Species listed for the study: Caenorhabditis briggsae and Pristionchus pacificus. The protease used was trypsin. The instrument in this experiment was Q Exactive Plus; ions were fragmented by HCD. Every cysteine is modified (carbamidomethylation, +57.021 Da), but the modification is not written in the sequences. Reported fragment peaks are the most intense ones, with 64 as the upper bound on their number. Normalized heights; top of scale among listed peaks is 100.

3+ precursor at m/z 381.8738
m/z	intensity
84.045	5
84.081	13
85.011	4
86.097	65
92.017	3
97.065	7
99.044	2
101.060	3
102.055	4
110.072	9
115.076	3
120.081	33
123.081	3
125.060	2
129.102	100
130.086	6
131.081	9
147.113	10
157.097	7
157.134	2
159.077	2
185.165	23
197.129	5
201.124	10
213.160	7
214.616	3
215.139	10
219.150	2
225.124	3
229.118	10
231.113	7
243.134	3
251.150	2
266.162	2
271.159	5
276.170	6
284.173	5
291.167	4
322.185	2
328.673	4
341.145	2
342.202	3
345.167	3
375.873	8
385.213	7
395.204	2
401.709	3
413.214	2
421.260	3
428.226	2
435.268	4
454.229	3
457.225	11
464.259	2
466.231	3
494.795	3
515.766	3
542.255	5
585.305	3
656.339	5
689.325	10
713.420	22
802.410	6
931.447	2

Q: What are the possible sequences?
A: {"LVELFEEHK": "99%"}

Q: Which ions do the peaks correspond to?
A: y1-18 at 129.102, Imm-L/I at 86.097, Imm-F at 120.081, a2 at 185.165, Imm-K-17 at 84.081, y7-18^2+ at 457.225, y1 at 147.113, VE internal at 229.118, y5 at 689.325, VE-28 internal at 201.124, EL-28 internal at 215.139, Imm-H at 110.072, parent-18^3+ at 375.873, b2 at 213.160, y6 at 802.410, y1-17 at 130.086, y4 at 542.255, Imm-E-18 at 84.045, y2 at 284.173, Imm-E at 102.055, y5^2+ at 345.167, b3 at 342.202, y8^2+ at 515.766, EL internal at 243.134, y7^2+ at 466.231, y6^2+ at 401.709, EL-18 internal at 225.124, y3 at 413.214, y3-18 at 395.204, y7 at 931.447, y2-18 at 266.162

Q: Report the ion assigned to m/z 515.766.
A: Ion y8^2+ is the peak at m/z 515.766: the last 8 residues (VELFEEHK), charge 2+.